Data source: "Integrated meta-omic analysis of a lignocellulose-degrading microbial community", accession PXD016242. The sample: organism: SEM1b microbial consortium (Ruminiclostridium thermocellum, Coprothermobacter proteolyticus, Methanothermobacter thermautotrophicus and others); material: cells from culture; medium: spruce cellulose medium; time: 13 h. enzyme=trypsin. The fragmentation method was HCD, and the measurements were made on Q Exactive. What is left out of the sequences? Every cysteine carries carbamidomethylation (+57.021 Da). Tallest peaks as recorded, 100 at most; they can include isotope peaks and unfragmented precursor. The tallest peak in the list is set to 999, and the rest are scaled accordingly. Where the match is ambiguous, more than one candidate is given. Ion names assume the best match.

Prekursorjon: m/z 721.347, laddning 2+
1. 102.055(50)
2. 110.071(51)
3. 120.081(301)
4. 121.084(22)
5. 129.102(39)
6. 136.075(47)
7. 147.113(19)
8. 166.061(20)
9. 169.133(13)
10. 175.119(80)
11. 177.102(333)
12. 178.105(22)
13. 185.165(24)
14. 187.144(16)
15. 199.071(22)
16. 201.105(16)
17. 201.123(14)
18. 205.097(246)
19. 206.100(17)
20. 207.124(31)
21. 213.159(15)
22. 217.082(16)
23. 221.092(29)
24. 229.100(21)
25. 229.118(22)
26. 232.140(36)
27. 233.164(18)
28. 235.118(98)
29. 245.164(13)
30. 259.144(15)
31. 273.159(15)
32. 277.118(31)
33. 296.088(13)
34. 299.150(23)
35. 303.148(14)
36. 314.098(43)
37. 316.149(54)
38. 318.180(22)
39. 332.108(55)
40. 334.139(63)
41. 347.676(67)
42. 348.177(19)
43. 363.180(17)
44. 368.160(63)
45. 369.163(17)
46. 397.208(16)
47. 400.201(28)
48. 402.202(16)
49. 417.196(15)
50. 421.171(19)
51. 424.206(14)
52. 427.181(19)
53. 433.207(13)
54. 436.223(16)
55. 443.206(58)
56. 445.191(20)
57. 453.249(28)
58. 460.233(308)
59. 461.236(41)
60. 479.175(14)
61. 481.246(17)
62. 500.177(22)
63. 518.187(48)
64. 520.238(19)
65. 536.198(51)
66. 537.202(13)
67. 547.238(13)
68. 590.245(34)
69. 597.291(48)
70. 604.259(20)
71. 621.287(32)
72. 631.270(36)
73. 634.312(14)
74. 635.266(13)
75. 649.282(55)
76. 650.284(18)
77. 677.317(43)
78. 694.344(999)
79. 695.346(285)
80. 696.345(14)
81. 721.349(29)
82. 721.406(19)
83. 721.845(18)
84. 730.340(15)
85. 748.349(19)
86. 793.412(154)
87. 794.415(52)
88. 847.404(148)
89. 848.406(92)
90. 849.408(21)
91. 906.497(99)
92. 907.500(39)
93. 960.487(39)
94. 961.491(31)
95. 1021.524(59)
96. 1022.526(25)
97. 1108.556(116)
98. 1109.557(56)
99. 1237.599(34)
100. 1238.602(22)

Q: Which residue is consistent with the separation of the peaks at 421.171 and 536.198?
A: The two peaks differ by 115.027; this matches aspartate (D), residue mass 115.027.

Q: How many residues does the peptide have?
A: 13 residues long.

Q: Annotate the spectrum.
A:
  175.119 y1 +R
  232.140 y2 +G
  363.180 y3 +M
  460.233 y4 +P
  597.291 y5 +H
  694.344 y6 +P
  347.676 y6²⁺
  793.412 y7 +V
  397.208 y7²⁺
  906.497 y8 +L
  1021.524 y9 +D
  1108.556 y10 +S
  1237.599 y11 +E
  205.097 b2 +GF
  334.139 b3 +E
  421.171 b4 +S
  536.198 b5 +D
  649.282 b6 +L
  748.349 b7 +V
  443.206 y4-NH3
  677.317 y6-NH3
  518.187 b5-H2O
  631.270 b6-H2O
  730.340 b7-H2O
  177.102 a2
  621.287 a6
  721.349 p²⁺
  185.165 LV-CO internal
  199.071 ES-H2O internal
  201.105 PM-CO internal
  201.123 DL-CO internal
  207.124 PH-CO internal
  213.159 LV internal
  217.082 ES internal
  229.100 PM internal
  229.118 DL internal
  235.118 PH internal
  277.118 FE internal
  314.098 ESD-H2O internal
  316.149 SDL internal
  332.108 ESD internal
  445.191 ESDL internal
  479.175 FESD internal
  102.055 Imm-E
  110.071 Imm-H
  120.081 Imm-F
  121.084 Imm-F isotope
  178.105 a2 isotope
  206.100 b2 isotope
  348.177 y6²⁺ isotope
  461.236 y4 isotope
  537.202 b5 isotope
  650.284 b6 isotope
  695.346 y6 isotope
  696.345 y6 2nd isotope
  721.845 p²⁺ isotope
  794.415 y7 isotope
  907.500 y8 isotope
  1022.526 y9 isotope
  1109.557 y10 isotope
  1238.602 y11 isotope

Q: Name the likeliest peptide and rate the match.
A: GFESDLVPHPMGR
Estimated confidence: 0.99

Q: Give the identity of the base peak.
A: Ion y6 is the peak at m/z 694.344: the last 6 residues (PHPMGR), charge 1+.

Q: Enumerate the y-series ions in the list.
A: y1, y2, y3, y4, y5, y6, y7, y8, y9, y10 and y11.

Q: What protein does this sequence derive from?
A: GTP-dependent nucleic acid-binding protein EngD (COPRO5265_1291, B5Y9Z6, Coprothermobacter proteolyticus), residues 96 to 108.

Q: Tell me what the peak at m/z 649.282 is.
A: The ion b6 accounts for m/z 649.282: the first 6 residues (GFESDL), charge 1+.